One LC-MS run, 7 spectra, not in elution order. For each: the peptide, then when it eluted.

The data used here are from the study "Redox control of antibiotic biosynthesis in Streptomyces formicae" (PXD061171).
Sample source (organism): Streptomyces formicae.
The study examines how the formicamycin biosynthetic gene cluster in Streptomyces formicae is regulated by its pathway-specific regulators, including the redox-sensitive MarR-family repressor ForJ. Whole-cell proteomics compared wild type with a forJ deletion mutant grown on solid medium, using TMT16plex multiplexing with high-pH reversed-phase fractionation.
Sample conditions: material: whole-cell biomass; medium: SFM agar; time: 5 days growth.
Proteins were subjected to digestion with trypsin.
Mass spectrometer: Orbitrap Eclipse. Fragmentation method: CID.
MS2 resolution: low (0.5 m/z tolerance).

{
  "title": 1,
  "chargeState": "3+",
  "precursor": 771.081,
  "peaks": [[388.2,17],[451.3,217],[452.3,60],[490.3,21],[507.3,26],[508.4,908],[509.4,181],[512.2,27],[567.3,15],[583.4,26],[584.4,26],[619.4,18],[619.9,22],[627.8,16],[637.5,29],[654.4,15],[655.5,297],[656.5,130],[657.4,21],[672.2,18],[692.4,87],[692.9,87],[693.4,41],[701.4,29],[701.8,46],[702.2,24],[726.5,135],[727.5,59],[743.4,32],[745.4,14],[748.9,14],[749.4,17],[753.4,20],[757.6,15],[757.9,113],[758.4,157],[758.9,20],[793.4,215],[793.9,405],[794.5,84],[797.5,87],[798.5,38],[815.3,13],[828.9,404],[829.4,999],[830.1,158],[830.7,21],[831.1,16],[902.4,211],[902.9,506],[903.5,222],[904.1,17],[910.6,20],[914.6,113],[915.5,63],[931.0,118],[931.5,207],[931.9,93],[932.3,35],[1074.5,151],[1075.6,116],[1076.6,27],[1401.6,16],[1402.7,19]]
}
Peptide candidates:
1. (+304.21)-DFTFVC(+57.02)PTEIAAFGK(+304.21) (99%)
Peak identities: 451.3 -> y_1 | 508.4 -> y_2 | 655.5 -> y_3 | 726.5 -> y_4 | 910.6 -> y_6 | 567.3 -> b_2 | 914.6 -> b_5 | 1074.5 -> b_6 | 1401.6 -> b_9 | 701.4 -> b_9²⁺ | 757.9 -> b_10²⁺ | 793.4 -> b_11²⁺ | 828.9 -> b_12²⁺ | 902.9 -> b_13²⁺ | 931.0 -> b_14²⁺ | 490.3 -> y_2-H2O | 692.4 -> b_9-H2O²⁺ | 797.5 -> y_5 or b_4-H2O | 452.3 -> y_1 iso1 | 509.4 -> y_2 iso1 | 656.5 -> y_3 iso1 | 727.5 -> y_4 iso1 | 915.5 -> b_5 iso1 | 1075.6 -> b_6 iso1
Retention time: 97.1 min

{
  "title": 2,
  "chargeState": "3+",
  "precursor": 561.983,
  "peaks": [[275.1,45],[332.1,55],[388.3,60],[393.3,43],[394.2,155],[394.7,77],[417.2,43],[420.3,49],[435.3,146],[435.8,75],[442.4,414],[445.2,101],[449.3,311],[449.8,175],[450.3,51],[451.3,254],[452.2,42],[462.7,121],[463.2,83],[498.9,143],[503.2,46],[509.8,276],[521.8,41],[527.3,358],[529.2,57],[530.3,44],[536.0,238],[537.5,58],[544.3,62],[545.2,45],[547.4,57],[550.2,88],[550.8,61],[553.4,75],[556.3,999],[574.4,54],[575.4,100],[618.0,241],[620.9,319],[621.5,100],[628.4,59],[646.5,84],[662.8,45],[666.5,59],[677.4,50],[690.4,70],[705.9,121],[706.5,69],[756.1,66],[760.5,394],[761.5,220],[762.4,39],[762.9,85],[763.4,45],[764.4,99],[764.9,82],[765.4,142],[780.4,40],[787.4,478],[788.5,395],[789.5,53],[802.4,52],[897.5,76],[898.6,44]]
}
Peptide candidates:
1. (+304.21)-VLGADHPDTLVSR (98%)
Peak identities: 575.4 -> y_5 | 690.4 -> y_6 | 787.4 -> y_7 | 394.2 -> y_7²⁺ | 462.7 -> y_8²⁺ | 574.4 -> b_3 | 760.5 -> b_5 | 897.5 -> b_6 | 449.3 -> b_6²⁺ | 761.5 -> b_5 iso1 | 898.6 -> b_6 iso1
Retention time: 59.4 min

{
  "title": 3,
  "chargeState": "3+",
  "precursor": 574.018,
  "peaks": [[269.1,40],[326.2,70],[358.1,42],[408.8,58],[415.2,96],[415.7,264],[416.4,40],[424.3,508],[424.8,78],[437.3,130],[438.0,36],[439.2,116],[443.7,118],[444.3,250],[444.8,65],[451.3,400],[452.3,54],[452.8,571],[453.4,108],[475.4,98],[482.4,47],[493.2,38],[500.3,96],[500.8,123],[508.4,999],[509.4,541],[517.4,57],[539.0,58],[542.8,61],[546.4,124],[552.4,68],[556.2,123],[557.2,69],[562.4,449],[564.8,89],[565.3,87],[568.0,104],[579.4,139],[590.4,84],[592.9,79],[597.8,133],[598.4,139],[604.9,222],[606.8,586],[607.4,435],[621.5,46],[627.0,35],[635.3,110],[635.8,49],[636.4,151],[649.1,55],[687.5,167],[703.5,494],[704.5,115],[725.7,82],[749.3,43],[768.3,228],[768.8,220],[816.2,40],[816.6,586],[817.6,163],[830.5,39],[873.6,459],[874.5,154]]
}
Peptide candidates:
1. (+304.21)-WVILGPNGAGK(+304.21) (99%)
Peak identities: 451.3 -> y_1 | 508.4 -> y_2 | 579.4 -> y_3 | 636.4 -> y_4 | 424.3 -> y_6²⁺ | 452.8 -> y_7²⁺ | 590.4 -> b_2 | 703.5 -> b_3 | 816.6 -> b_4 | 873.6 -> b_5 | 437.3 -> b_5²⁺ | 606.8 -> b_9²⁺ | 635.3 -> b_10²⁺ | 830.5 -> y_6-NH3 | 597.8 -> b_9-H2O²⁺ | 562.4 -> a_2 | 568.0 -> prec-H2O³⁺ | 452.3 -> y_1 iso1 | 704.5 -> b_3 iso1 | 817.6 -> b_4 iso1 | 874.5 -> b_5 iso1
Retention time: 82.7 min

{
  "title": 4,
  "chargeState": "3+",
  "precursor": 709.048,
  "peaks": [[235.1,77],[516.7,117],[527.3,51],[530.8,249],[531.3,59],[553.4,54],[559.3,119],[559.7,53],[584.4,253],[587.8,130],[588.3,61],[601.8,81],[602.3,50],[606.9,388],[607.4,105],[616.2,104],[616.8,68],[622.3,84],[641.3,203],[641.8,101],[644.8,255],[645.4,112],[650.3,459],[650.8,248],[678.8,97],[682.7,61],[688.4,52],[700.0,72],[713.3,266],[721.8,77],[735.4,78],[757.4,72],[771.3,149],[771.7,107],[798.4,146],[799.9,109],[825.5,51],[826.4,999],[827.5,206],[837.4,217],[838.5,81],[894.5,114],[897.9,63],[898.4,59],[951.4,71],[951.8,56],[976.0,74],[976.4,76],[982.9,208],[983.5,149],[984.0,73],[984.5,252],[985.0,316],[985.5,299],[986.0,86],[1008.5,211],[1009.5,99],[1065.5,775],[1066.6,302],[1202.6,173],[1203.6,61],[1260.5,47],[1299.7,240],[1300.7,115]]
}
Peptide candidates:
1. (+304.21)-TFC(+57.02)IPHGGGGPGVGPVGVR (99%)
Peak identities: 527.3 -> y_5 | 584.4 -> y_6 | 837.4 -> y_9 | 894.5 -> y_10 | 951.4 -> y_11 | 1008.5 -> y_12 | 1065.5 -> y_13 | 1202.6 -> y_14 | 601.8 -> y_14²⁺ | 1299.7 -> y_15 | 650.3 -> y_15²⁺ | 553.4 -> b_2 | 713.3 -> b_3 | 826.4 -> b_4 | 530.8 -> b_6²⁺ | 559.3 -> b_7²⁺ | 587.8 -> b_8²⁺ | 616.2 -> b_9²⁺ | 644.8 -> b_10²⁺ | 721.8 -> b_12²⁺ | 771.3 -> b_13²⁺ | 799.9 -> b_14²⁺ | 897.9 -> b_16²⁺ | 976.4 -> b_18²⁺ | 607.4 -> b_9-H2O²⁺ | 798.4 -> a_4 | 827.5 -> b_4 iso1 | 838.5 -> y_9 iso1 | 1009.5 -> y_12 iso1 | 1066.6 -> y_13 iso1 | 1203.6 -> y_14 iso1 | 1300.7 -> y_15 iso1
Retention time: 67.7 min

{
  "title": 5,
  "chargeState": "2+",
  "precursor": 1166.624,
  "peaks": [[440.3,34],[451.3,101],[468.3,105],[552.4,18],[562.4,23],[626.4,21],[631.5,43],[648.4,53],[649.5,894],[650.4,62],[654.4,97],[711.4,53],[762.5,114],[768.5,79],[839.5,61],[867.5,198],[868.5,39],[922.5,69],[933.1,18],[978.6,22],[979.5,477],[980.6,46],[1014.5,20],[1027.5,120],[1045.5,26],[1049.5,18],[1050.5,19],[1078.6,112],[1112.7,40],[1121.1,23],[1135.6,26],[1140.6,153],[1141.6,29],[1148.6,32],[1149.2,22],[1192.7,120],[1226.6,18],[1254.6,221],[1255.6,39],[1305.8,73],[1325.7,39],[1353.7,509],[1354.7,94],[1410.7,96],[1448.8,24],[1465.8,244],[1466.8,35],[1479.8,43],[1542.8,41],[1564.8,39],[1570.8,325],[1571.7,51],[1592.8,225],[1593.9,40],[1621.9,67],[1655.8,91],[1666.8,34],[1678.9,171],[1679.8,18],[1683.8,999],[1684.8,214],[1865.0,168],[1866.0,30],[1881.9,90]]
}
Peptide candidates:
1. (+304.21)-YWGGVC(+57.02)LNVGC(+57.02)IPTK(+304.21) (99%)
Peak identities: 451.3 -> y_1 | 552.4 -> y_2 | 649.5 -> y_3 | 762.5 -> y_4 | 922.5 -> y_5 | 979.5 -> y_6 | 1078.6 -> y_7 | 1192.7 -> y_8 | 1305.8 -> y_9 | 1465.8 -> y_10 | 1564.8 -> y_11 | 1621.9 -> y_12 | 1678.9 -> y_13 | 1865.0 -> y_14 | 468.3 -> b_1 | 654.4 -> b_2 | 711.4 -> b_3 | 768.5 -> b_4 | 867.5 -> b_5 | 1027.5 -> b_6 | 1140.6 -> b_7 | 1254.6 -> b_8 | 1353.7 -> b_9 | 1410.7 -> b_10 | 1570.8 -> b_11 | 1683.8 -> b_12 | 1881.9 -> b_14 | 631.5 -> y_3-H2O | 1448.8 -> y_10-NH3 | 1666.8 -> b_12-NH3 | 440.3 -> a_1 | 626.4 -> a_2 | 839.5 -> a_5 | 1112.7 -> a_7 | 1226.6 -> a_8 | 1325.7 -> a_9 | 1542.8 -> a_11 | 1655.8 -> a_12 | 650.4 -> y_3 iso1 | 868.5 -> b_5 iso1 | 980.6 -> y_6 iso1 | 1141.6 -> b_7 iso1 | 1255.6 -> b_8 iso1 | 1354.7 -> b_9 iso1 | 1466.8 -> y_10 iso1 | 1571.7 -> b_11 iso1 | 1679.8 -> y_13 iso1 | 1684.8 -> b_12 iso1 | 1866.0 -> y_14 iso1
Retention time: 87.5 min

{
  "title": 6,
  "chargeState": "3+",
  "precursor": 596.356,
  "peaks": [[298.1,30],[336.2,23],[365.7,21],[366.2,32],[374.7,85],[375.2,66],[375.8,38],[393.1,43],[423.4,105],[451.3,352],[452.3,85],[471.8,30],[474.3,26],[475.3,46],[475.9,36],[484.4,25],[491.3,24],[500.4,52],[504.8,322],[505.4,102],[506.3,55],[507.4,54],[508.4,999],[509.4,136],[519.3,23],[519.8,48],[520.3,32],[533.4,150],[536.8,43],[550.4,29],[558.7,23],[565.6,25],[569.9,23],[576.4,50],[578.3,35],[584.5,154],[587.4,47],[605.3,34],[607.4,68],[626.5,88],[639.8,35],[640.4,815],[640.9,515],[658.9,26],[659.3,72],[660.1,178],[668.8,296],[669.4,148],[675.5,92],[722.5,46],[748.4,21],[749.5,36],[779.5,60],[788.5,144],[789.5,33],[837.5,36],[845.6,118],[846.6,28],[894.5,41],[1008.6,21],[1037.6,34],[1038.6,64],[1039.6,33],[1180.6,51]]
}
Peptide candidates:
1. (+304.21)-TAVVLGYGDVGK(+304.21) (99%)
Peak identities: 451.3 -> y_1 | 508.4 -> y_2 | 607.4 -> y_3 | 722.5 -> y_4 | 779.5 -> y_5 | 471.8 -> y_6²⁺ | 500.4 -> y_7²⁺ | 576.4 -> b_3 | 675.5 -> b_4 | 788.5 -> b_5 | 845.6 -> b_6 | 423.4 -> b_6²⁺ | 1008.6 -> b_7 | 504.8 -> b_7²⁺ | 533.4 -> b_8²⁺ | 1180.6 -> b_9 | 640.4 -> b_10²⁺ | 668.8 -> b_11²⁺ | 660.1 -> b_11-H2O²⁺ | 452.3 -> y_1 iso1 | 509.4 -> y_2 iso1 | 789.5 -> b_5 iso1 | 846.6 -> b_6 iso1
Retention time: 73.4 min

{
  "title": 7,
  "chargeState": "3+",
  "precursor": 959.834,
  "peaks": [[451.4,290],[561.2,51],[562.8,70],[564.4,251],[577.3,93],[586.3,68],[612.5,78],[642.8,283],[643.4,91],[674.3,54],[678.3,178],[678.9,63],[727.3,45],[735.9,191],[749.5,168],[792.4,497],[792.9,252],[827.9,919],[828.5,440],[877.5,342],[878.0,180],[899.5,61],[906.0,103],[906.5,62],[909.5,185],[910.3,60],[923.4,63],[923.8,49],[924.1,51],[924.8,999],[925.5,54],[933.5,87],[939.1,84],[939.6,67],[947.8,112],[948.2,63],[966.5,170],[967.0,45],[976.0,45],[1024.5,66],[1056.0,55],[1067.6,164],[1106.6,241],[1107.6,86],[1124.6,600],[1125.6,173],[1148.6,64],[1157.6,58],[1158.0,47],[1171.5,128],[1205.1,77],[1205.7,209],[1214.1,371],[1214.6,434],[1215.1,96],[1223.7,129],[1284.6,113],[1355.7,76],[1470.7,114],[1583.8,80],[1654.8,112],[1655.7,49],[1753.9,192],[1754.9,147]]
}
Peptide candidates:
1. (+304.21)-SGETEDTFIADLAVGTGC(+57.02)GQLK(+304.21) (99%)
Peak identities: 451.4 -> y_1 | 564.4 -> y_2 | 749.5 -> y_4 | 909.5 -> y_5 | 966.5 -> y_6 | 1067.6 -> y_7 | 1124.6 -> y_8 | 562.8 -> y_8²⁺ | 1223.7 -> y_9 | 612.5 -> y_9²⁺ | 923.4 -> b_6 | 1024.5 -> b_7 | 1171.5 -> b_8 | 586.3 -> b_8²⁺ | 1284.6 -> b_9 | 642.8 -> b_9²⁺ | 1355.7 -> b_10 | 678.3 -> b_10²⁺ | 1470.7 -> b_11 | 735.9 -> b_11²⁺ | 1583.8 -> b_12 | 792.4 -> b_12²⁺ | 1654.8 -> b_13 | 827.9 -> b_13²⁺ | 1753.9 -> b_14 | 877.5 -> b_14²⁺ | 906.0 -> b_15²⁺ | 1157.6 -> b_20²⁺ | 1214.6 -> b_21²⁺ | 1106.6 -> y_8-H2O | 1205.7 -> y_9-H2O | 976.0 -> b_17-H2O²⁺ | 1056.0 -> b_18-H2O²⁺ | 1148.6 -> b_20-H2O²⁺ | 1205.1 -> b_21-H2O²⁺ | 1125.6 -> y_8 iso1 | 1655.7 -> b_13 iso1 | 1754.9 -> b_14 iso1
Retention time: 90.8 min